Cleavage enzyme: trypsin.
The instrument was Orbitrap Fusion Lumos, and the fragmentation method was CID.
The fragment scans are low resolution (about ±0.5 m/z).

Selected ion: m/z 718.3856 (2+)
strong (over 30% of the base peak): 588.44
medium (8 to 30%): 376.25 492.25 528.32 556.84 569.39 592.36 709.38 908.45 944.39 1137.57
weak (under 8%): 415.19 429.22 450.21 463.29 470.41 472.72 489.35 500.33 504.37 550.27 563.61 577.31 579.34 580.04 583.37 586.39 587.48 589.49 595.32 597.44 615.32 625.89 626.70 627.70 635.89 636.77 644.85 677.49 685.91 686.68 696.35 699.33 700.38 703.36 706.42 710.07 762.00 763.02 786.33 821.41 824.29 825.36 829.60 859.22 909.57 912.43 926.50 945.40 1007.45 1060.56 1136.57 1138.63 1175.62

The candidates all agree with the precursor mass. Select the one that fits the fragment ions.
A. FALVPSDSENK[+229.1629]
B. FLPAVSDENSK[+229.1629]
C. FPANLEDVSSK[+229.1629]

Option B, FLPAVSDENSK[+229.1629]. Ion types: b and y; matched: 8 for A, 16 for B and 5 for C.

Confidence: 99%
Peak assignments: y1 376.25; y2 463.29; y3 577.31; y4 706.42; y5 821.41; y6 908.45; y7 1007.45; y9 1175.62; y9^2+ 588.44; y10^2+ 644.85; b4 429.22; b5 528.32; b6 615.32; a5 500.33; parent-18^2+ 709.38; y6 13C 909.57